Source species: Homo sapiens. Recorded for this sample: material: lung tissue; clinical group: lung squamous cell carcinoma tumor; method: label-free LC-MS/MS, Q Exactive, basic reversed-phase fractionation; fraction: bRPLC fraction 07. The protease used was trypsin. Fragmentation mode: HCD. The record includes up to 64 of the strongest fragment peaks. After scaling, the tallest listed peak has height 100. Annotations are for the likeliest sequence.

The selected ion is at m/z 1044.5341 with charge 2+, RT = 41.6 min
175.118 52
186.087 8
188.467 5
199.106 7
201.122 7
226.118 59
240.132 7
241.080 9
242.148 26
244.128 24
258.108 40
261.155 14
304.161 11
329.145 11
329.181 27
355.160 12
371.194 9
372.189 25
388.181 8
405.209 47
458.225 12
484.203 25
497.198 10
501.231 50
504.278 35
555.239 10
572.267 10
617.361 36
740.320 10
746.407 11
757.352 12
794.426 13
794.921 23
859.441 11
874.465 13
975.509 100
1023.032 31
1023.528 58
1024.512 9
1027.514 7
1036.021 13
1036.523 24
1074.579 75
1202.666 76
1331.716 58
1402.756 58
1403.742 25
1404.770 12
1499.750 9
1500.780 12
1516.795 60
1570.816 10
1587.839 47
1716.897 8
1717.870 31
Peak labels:
| m/z | ion |
|---|---|
| 175.118 | y1 |
| 304.161 | y2 |
| 405.209 | y3 |
| 504.278 | y4 |
| 617.361 | y5 |
| 746.407 | y6 |
| 874.465 | y7 |
| 975.509 | y8 |
| 1074.579 | y9 |
| 1202.666 | y10 |
| 1331.716 | y11 |
| 1402.756 | y12 |
| 1516.795 | y13 |
| 1587.839 | y14 |
| 794.426 | y14(2+) |
| 1716.897 | y15 |
| 244.128 | b2 |
| 372.189 | b3 |
| 501.231 | b4 |
| 572.267 | b5 |
| 757.352 | b7 |
| 388.181 | y3-17 |
| 1499.750 | y13-17 |
| 1570.816 | y14-17 |
| 226.118 | b2-18 |
| 355.160 | b3-17 |
| 484.203 | b4-17 |
| 555.239 | b5-17 |
| 740.320 | b7-17 |
| 1036.021 | prec-17(2+) |
| 186.087 | int AN |
| 201.122 | int VT |
| 242.148 | int LQ |
| 258.108 | int QE |
| 329.145 | int QEA |
| 329.181 | int AEK |
| 371.194 | int LQE |
| 458.225 | int VTQE |
| 794.921 | y14(2+) iso1 |
| 1036.523 | prec-17(2+) iso1 |
Peptide matches:
1. [Carbamyl]-SLQEANAEKVTQEIVTER (0.99)
Modified residues: carbamylation on the N-terminus
Molecular formula: C86H146N26O34
Bonds covered: 16 of 17